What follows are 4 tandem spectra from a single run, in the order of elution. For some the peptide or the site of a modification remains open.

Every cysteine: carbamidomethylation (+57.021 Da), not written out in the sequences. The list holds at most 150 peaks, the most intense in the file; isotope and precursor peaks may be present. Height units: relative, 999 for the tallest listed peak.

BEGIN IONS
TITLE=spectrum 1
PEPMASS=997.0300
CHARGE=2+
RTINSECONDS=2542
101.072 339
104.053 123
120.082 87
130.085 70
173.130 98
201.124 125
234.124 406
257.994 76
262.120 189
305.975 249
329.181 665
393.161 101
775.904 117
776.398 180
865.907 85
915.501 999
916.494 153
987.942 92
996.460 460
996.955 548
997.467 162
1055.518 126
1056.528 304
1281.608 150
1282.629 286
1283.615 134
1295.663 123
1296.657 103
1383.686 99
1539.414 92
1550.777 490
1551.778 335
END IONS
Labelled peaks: 915.50 is y8+; 1295.66 is y12+; 1550.78 is y15+ +PAS; 775.90 is y15++; 201.12 is b2+ +SL; 329.18 is b3+ +Q; 130.09 is y1-NH3+; 173.13 is a2+; 101.07 is imm. Q; 1296.66 is y12+ isotope; 1551.78 is y15+ isotope
Peptide call: SLQLPASPAPDPSPRPAYK isolated at M+1
Confidence: 90%
Mods: none; Elemental formula: C90H142N24O27; Calculated monoisotopic mass: 1991.0476 Da

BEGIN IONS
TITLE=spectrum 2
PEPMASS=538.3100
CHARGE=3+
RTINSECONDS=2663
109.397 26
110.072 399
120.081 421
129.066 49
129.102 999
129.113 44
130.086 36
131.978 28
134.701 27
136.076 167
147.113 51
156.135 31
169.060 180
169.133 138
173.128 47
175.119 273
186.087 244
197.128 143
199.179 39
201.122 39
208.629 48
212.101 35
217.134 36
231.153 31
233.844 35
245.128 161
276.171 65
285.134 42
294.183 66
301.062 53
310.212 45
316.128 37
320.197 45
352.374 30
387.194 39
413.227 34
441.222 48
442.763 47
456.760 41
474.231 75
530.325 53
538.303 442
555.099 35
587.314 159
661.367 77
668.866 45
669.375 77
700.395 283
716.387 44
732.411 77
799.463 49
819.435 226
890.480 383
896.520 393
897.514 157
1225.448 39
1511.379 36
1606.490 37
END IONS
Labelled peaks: 175.12 is y1+ +R; 387.19 is y3+ +PD; 474.23 is y4+ +S; 587.31 is y5+ +I; 700.40 is y6+ +I; 799.46 is y7+ +V; 896.52 is y8+ +P; 668.87 is y12++; 276.17 is b2+ +FK; 716.39 is b6+; 456.76 is b8++ +PV; 310.21 is internal-PVI; 441.22 is internal-GVFH; 110.07 is imm. H; 120.08 is imm. F; 129.11 is imm. R
Peptide call: FKGVFHPVIISPDR isolated at M+1
Confidence: 99%
Mods: none; Elemental formula: C77H118N20O18; Calculated monoisotopic mass: 1610.8933 Da

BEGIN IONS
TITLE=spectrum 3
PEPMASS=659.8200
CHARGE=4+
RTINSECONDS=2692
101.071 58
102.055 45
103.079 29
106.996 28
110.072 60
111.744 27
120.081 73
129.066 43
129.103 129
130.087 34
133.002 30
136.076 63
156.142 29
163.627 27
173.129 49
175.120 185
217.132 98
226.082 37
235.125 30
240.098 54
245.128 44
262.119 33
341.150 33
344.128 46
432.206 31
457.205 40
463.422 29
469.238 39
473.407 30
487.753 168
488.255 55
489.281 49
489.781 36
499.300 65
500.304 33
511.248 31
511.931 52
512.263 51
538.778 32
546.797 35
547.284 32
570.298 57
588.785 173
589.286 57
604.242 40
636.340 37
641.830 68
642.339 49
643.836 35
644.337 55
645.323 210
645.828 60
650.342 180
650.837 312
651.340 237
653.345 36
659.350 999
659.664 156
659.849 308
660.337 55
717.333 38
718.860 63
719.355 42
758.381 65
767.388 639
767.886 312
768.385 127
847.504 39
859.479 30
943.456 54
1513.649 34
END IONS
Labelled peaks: 175.12 is y1+ +R; 487.75 is y8++; 588.79 is y10++ +SD; 645.32 is y11++ +L; 718.86 is y12++ +F; 767.39 is y13++ +P; 511.93 is y13+++; 457.21 is b4+; 570.30 is b5+ +I; 717.33 is b6+ +M[Oxidation]; 758.38 is y13-H2O++; 217.13 is internal-PF-CO; 245.13 is internal-PF; 344.13 is internal-PMD; 101.07 is imm. Q; 102.06 is imm. E; 120.08 is imm. F; 488.26 is y8++ isotope; 512.26 is y13+++ isotope; 589.29 is y10++ isotope; 645.83 is y11++ isotope; 719.36 is y12++ isotope; 767.89 is y13++ isotope; 768.39 is y13++ 2nd isotope
Peptide call: IPMDIM[Oxidation]EQQPFLSDSKPSDRER isolated at M+1
Confidence: 75%
Other possibilities: IPM[Oxidation]DIMEQQPFLSDSKPSDRER isolated at M+1 [10%]
Too few site-determining ions to place the modification firmly.

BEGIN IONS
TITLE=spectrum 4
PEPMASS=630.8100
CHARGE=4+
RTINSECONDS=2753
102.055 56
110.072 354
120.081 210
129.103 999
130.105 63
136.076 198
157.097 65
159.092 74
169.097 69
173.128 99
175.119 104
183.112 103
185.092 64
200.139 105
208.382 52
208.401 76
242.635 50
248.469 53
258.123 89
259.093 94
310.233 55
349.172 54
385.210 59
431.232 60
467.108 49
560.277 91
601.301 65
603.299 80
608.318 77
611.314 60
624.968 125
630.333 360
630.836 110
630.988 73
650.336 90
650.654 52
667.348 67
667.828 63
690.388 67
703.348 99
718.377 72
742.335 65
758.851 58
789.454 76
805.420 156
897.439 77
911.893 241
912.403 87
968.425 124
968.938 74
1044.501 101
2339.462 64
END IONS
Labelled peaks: 175.12 is y1+ +R; 431.23 is y3+ +QQ; 560.28 is y4+ +E; 349.17 is y5++ +H; 897.44 is y7+ +SL; 1044.50 is y8+ +F; 911.89 is y14++; 968.43 is y15++ +I; 200.14 is b2+ +KA; 183.11 is b2-NH3+; 385.21 is internal-PSSL; 102.06 is imm. E; 110.07 is imm. H; 120.08 is imm. F; 912.40 is y14++ isotope
Peptide call: KAPSSLIDDCMEKFSLHEQQR isolated at M+1
Confidence: 90%
Mods: only the fixed ones; Elemental formula: C106H171N31O36S2; Calculated monoisotopic mass: 2518.1944 Da

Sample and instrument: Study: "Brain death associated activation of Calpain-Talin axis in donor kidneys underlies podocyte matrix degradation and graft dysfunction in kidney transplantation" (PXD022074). The sample originates from Homo sapiens. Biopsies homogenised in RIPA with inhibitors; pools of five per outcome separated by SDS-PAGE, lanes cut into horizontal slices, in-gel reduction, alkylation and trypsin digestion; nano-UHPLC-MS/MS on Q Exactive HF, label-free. Sample conditions: run type: fraction series; material: kidney cortex biopsy, pooled; fraction: gel slice 06. The digestion used trypsin. The spectra were recorded on Q Exactive HF.